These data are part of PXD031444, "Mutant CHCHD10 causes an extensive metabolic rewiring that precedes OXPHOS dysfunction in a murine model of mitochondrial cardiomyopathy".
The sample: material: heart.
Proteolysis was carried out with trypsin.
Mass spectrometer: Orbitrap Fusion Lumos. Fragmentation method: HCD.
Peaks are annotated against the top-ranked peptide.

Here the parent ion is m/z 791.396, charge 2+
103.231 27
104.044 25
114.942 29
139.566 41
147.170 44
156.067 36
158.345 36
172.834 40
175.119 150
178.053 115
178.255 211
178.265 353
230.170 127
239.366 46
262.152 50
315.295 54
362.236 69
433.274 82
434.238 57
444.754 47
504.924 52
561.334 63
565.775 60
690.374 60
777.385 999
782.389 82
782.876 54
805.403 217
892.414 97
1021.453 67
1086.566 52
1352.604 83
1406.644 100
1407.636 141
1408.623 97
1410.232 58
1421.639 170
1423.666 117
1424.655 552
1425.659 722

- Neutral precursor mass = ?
  That works out to 1580.777 Da: (m/z − 1.00728) × 2.

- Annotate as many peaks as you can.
  777.385 = y8, 805.403 = b5, 175.119 = y1, 892.414 = y9, 782.389 = parent-H2O++, 433.274 = b2, 362.236 = b1, 1021.453 = y10, 561.334 = b3, 690.374 = b4, 434.238 = y4, 782.876 = parent-NH3++, 262.152 = y2

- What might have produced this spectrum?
  (tmtpro)-GAQEN(deam)GTGQATSR [0.99]

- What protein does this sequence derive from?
  Hematopoietic progenitor cell antigen CD34 (Cd34, Q64314), residues 355 to 367.